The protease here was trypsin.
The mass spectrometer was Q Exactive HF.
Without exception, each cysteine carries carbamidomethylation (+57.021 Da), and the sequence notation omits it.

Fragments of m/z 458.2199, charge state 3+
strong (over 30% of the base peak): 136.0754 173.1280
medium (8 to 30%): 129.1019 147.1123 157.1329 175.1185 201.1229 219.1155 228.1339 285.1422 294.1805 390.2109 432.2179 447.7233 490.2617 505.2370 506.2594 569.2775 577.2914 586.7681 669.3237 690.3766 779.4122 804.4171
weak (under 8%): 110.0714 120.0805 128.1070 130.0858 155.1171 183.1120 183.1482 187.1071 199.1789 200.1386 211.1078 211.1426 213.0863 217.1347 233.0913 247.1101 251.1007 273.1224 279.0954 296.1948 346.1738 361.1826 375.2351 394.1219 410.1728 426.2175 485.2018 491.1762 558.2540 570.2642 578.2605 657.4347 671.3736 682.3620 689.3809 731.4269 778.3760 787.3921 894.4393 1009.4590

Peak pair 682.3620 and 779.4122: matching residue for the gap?
Delta = 97.0502; match: proline (P) (residue mass 97.0528).

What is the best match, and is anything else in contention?
SIYDDPIHAADR
Conf.: firm, 99%

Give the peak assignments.
110.0714 -> imm H, 136.0754 -> imm Y, 173.1280 -> a(2), 175.1185 -> y(1), 183.1120 -> b(2)-H2O, 183.1482 -> internal PI-CO, 201.1229 -> b(2), 211.1426 -> internal PI, 213.0863 -> internal DP, 251.1007 -> internal YD-CO, 279.0954 -> internal YD, 285.1422 -> y(5)²⁺, 346.1738 -> b(3)-H2O, 361.1826 -> y(3), 390.2109 -> y(7)²⁺, 394.1219 -> internal YDD, 432.2179 -> y(4), 447.7233 -> y(8)²⁺, 491.1762 -> internal YDDP, 505.2370 -> y(9)²⁺, 569.2775 -> y(5), 578.2605 -> y(10)-NH3²⁺, 586.7681 -> y(10)²⁺, 682.3620 -> y(6), 779.4122 -> y(7), 894.4393 -> y(8), 1009.4590 -> y(9)

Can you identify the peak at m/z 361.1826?
Peak m/z 361.1826 -> y(3): the last 3 residues (ADR), charge 1+.

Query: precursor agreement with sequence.
The calculated value is m/z 458.2212, and the resulting error is -2.9 ppm.

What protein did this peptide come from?
Myofilin (100120906, A0A7M7H4W4), residues 68 to 79.

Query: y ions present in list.
y1, y3, y4, y5, y6, y7, y8, y9 and y10.